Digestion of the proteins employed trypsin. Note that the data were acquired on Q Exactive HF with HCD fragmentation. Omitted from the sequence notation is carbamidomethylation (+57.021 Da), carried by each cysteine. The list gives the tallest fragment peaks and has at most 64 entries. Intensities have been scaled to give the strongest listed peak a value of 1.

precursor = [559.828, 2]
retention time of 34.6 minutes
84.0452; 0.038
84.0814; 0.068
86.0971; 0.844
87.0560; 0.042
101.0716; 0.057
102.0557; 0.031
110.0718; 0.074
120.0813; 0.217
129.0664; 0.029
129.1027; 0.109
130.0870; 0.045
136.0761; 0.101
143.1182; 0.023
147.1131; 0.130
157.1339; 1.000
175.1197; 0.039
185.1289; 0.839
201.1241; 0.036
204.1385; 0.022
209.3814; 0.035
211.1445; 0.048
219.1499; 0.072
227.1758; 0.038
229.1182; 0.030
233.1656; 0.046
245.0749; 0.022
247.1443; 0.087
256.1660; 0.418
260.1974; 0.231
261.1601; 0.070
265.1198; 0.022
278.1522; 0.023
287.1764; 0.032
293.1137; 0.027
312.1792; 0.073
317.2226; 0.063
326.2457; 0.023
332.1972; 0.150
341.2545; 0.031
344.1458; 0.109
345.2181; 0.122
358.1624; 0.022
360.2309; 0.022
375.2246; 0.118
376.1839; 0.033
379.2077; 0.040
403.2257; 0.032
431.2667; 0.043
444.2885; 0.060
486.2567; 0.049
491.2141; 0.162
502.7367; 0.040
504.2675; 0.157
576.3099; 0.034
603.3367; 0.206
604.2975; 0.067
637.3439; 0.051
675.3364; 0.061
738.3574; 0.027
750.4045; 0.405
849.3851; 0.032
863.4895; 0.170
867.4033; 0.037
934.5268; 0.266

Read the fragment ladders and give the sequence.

At charge 2+, a precursor m/z of 559.828 gives a neutral mass of 1117.641 Da.

y ions: C-terminus first, starting mass water plus a proton (19.018):
y1 147.1131: +128.0953 = K
y2 260.1974: +113.0843 = L/I
y3 375.2246: +115.0272 = D
y4 504.2675: +129.0429 = E
y5 603.3367: +99.0692 = V
y6 750.4045: +147.0678 = F
y7 863.4895: +113.0850 = L/I
y8 934.5268: +71.0373 = A
Delta mass, final y ion to intact peptide (MH+): 184.12 = maybe A + L/I; order not shown

b ladder, read from the N-terminal end, beginning with a proton (1.007):
b2 185.1289: +184.1216 = maybe A + L/I; order not shown
b3 256.1660: +71.0371 = A

Combined: [184.1216]ALFVEDLK. These steps give only the mass of each gap. L = Leu or Ile.

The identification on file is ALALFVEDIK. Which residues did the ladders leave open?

184.1216 Da is AL, whose residues add up to 184.121.
Peptide mass: 1117.638 Da (calculated).

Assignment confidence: firm
Marked peaks:
84.0452  imm. E-H2O
84.0814  imm. K-NH3
86.0971  imm. L/I
102.0557  imm. E
120.0813  imm. F
129.1027  y1-H2O
130.0870  y1-NH3
147.1131  y1
157.1339  a2
185.1289  b2
201.1241  int VE-CO
219.1499  int FV-CO
229.1182  int VE
233.1656  int LF-CO
245.0749  int ED
247.1443  int FV
256.1660  b3
260.1974  y2
261.1601  int LF
332.1972  int ALF
344.1458  int VED
358.1624  int EDI
360.2309  int LFV
375.2246  y3
431.2667  int ALFV
486.2567  y4-H2O
491.2141  int FVED
504.2675  y4
603.3367  y5
750.4045  y6
863.4895  y7
934.5268  y8